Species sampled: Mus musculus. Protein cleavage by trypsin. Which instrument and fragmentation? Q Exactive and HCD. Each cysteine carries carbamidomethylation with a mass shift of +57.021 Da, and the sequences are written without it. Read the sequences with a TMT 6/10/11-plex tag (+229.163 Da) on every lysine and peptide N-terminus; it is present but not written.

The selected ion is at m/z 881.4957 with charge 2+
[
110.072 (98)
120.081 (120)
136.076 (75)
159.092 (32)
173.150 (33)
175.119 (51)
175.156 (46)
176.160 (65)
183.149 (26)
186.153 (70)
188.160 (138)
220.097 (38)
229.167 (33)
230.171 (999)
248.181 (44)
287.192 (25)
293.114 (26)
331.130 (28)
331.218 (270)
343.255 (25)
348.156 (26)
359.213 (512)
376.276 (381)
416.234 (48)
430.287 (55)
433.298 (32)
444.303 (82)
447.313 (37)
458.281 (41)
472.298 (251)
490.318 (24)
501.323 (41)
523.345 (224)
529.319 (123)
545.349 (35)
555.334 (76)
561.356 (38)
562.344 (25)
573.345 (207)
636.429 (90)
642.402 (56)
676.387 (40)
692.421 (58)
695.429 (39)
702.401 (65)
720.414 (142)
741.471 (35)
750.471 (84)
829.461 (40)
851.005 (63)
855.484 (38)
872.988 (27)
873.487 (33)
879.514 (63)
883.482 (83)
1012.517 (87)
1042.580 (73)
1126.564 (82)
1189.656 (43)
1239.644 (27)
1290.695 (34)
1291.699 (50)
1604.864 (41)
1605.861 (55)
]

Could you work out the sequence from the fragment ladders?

The uncharged mass of the precursor at m/z 881.4957 (2+) is 1760.977 Da.

y ladder from the C-terminus, baseline water + proton = 19.018:
y1 376.276: +357.258 = K(+229.16)
y2 523.345: +147.069 = F
y3 636.429: +113.084 = L/I
y4 750.471: +114.042 = N
y5 879.514: +129.043 = E
y6 1042.580: +163.066 = Y
y7 1189.656: +147.076 = F
y8 1290.695: +101.039 = T
Whole peptide (MH+) minus the last y ion: 471.29 = possibly E + L/I, after taking off the terminal +229.16 (order not shown)

From a start of one proton (1.007), the b ions read from the N-terminal end:
b1 359.213: +358.206 = E with the terminal +229.16
b2 472.298: +113.085 = L/I
b3 573.345: +101.047 = T
b4 720.414: +147.069 = F
b5 883.482: +163.068 = Y
b6 1012.517: +129.035 = E
b7 1126.564: +114.047 = N
b8 1239.644: +113.080 = L/I
MH+ minus water minus the last b ion: 504.33 = possibly F + K(+229.16) (order not shown)

The sequence assigned to this spectrum is ELTFYENLFK, and its computed mass is 1760.975 Da. These steps cannot tell L from I.

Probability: 0.99
Annotated peaks:
| m/z | ion |
|---|---|
| 120.081 | imm F |
| 136.076 | imm Y |
| 230.171 | tag ion |
| 293.114 | internal-YE |
| 331.218 | a(1) |
| 359.213 | b(1) |
| 376.276 | y(1) |
| 444.303 | a(2) |
| 472.298 | b(2) |
| 523.345 | y(2) |
| 545.349 | a(3) |
| 555.334 | b(3)-H2O |
| 573.345 | b(3) |
| 636.429 | y(3) |
| 692.421 | a(4) |
| 720.414 | b(4) |
| 750.471 | y(4) |
| 855.484 | a(5) |
| 872.988 | parent-NH3 2+ |
| 873.487 | parent-NH3 2+ iso1 |
| 879.514 | y(5) |
| 883.482 | b(5) |
| 1012.517 | b(6) |
| 1042.580 | y(6) |
| 1126.564 | b(7) |
| 1189.656 | y(7) |
| 1239.644 | b(8) |
| 1290.695 | y(8) |
| 1291.699 | y(8) iso1 |